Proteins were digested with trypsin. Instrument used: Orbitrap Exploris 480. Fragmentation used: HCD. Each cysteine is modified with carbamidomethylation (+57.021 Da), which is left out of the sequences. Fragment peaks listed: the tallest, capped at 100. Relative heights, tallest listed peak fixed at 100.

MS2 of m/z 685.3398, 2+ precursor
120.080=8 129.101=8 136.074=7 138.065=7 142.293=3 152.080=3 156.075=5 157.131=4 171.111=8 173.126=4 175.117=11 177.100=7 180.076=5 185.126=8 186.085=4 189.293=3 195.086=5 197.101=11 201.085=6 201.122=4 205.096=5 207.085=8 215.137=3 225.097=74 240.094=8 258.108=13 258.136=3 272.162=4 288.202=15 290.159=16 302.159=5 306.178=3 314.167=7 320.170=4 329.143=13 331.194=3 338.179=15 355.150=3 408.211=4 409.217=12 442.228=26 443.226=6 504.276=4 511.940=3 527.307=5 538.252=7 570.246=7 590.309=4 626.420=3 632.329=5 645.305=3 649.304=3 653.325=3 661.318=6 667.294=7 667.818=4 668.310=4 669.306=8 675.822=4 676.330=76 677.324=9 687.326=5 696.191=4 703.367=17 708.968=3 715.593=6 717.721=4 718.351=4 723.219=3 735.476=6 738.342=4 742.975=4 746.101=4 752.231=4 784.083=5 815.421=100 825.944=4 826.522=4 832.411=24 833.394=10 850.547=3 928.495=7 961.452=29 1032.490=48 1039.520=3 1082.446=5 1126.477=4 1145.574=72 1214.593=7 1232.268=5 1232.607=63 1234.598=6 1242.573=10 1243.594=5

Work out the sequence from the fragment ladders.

The precursor ion (m/z 685.3398, charge 2+) has a neutral mass of 1368.665 Da.

The y-ion series, read from the C-terminus, with a start of 19.018 (water plus a proton):
y1 175.117: +156.099 = R
y2 288.202: +113.085 = L/I
y4 504.276: +216.074 = a mass that would fit D + T, or E + S
y5 632.329: +128.053 = Q
y6 703.367: +71.038 = A
y7 832.411: +129.044 = E
y8 961.452: +129.041 = E
y9 1032.490: +71.038 = A
y10 1145.574: +113.084 = L/I
y11 1232.607: +87.033 = S
Step from the last y ion to MH+: 137.07 = H

b series from the N-terminal end, starting value H+ (1.007):
b2 225.097: +224.090 = a mass that would fit H + S
b3 338.179: +113.082 = L/I
b4 409.217: +71.038 = A
b5 538.252: +129.035 = E
b6 667.294: +129.042 = E
b7 738.342: +71.048 = A

So far the sequence reads HSLAEEAQ{216.074}LR, with masses in place of the unread parts. L is written for L/I.

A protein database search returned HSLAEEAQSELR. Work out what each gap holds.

216.074 Da is SE, whose residues add up to 216.075.
Whole peptide: calculated 1368.663 Da, measured 1368.665.

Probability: 99%
Ion assignments: parent-H2O++ = 676.330; b2+ = 225.097; y10+ = 1145.574; y11+ = 1232.607; y9+ = 1032.490; y8+ = 961.452; y7+ = 832.411; y6+ = 703.367; y2+ = 288.202; b3+ = 338.179; int. EAQ = 329.143; b4+ = 409.217; a2+ = 197.101; y1+ = 175.117; int. LA = 185.126; b2-H2O+ = 207.085; b5+ = 538.252; int. LAE = 314.167; b6+ = 667.294; y11-H2O+ = 1214.593; int. AE = 201.085; y5+ = 632.329; int. LA-CO = 157.131; b3-H2O+ = 320.170; b7+ = 738.342; int. SL-CO = 173.126; int. SL = 201.122; y4+ = 504.276